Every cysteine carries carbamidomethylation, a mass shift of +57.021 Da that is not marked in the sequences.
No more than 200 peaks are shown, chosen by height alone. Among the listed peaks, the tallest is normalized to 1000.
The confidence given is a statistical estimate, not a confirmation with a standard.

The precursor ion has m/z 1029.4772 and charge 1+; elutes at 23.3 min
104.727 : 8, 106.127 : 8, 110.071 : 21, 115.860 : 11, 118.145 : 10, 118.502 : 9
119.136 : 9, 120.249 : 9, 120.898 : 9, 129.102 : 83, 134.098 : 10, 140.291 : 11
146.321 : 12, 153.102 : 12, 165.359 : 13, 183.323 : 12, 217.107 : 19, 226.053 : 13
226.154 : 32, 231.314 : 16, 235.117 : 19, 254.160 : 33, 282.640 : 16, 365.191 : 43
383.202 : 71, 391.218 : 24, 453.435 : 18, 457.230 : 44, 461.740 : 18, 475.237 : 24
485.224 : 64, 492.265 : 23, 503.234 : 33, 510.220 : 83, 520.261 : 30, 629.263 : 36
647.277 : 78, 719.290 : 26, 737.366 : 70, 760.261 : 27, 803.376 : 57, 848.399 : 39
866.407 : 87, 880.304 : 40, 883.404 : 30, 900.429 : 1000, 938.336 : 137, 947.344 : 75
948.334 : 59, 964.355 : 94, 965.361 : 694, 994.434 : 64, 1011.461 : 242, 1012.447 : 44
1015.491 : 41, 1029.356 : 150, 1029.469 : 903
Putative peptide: EPRHPGSSY
Posterior probability: 99%
Precursor mass error: +2.3 ppm | Intensity explained: 57% | Cleavages seen: 5 of 8 | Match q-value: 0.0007 | Protein match: E1A-binding protein p400 (EP400, Q96L91) | Protein positions: 1375-1383 | Neutral mass: 1028.470 Da
Marked peaks: 110.071 [imm H]; 235.117 [internal-HP]; 254.160 [internal-PR]; 383.202 [b3]; 391.218 [internal-PRH]; 492.265 [a4]; 503.234 [b4-NH3]; 510.220 [y5]; 520.261 [b4]; 629.263 [y6-H2O]; 647.277 [y6]; 803.376 [y7]; 848.399 [b8]; 883.404 [y8-NH3]; 900.429 [y8]; 1011.461 [p-H2O]; 1012.447 [p-NH3]; 1029.469 [p]

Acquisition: The study looks for mycobacterial peptides presented by HLA molecules on THP-1 macrophages infected with BCG, to find new tuberculosis vaccine antigens. HLA class I (W6/32) peptides were eluted from infected cells under several conditions (live or heat-killed BCG, with or without IFN-gamma plus anti-IL10, harvested at 1 or 7 days). Each sample was split into two HPLC fraction pools. Sample conditions: organism: Homo sapiens infected with Mycobacterium bovis BCG; strain: THP-1; material: macrophage-like cells (PMA-differentiated); treatment: infection with BCG-GFP; extract: HLA class I-bound peptides (W6/32 immunoprecipitation); fraction: pooled odd HPLC fractions. Digestion enzyme: none used. Spectrometer: Orbitrap Fusion Lumos.